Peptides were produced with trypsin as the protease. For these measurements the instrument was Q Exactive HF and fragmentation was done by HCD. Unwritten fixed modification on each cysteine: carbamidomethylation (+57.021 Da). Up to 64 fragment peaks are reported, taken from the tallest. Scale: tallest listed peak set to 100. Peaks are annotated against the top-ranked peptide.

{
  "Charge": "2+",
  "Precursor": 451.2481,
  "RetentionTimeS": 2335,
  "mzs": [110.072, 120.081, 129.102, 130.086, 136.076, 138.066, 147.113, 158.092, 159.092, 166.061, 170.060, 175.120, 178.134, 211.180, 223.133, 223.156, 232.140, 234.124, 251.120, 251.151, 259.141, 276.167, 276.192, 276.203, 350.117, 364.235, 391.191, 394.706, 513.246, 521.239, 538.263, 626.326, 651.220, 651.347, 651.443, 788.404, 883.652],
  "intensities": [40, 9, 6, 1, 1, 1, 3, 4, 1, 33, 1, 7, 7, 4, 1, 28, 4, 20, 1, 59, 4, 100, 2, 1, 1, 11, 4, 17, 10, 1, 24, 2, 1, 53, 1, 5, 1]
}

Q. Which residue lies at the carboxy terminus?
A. R, that is, arginine.

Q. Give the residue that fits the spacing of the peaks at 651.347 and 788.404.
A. The spacing of 137.057 matches histidine (H), whose residue mass is 137.059.

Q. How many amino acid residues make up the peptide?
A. 7 residues long.

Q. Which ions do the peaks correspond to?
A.
y1 175.120
y2 276.167
y3 391.191
y4 538.263
y5 651.347
y6 788.404
y6++ 394.706
b2 251.151
b3 364.235
b5 626.326
y1-NH3 158.092
y2-NH3 259.141
y4-NH3 521.239
a2 223.156
int(HIFD) 513.246
imm(H) 110.072
imm(F) 120.081

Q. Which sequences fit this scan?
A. IHIFDTR
P(correct): 99%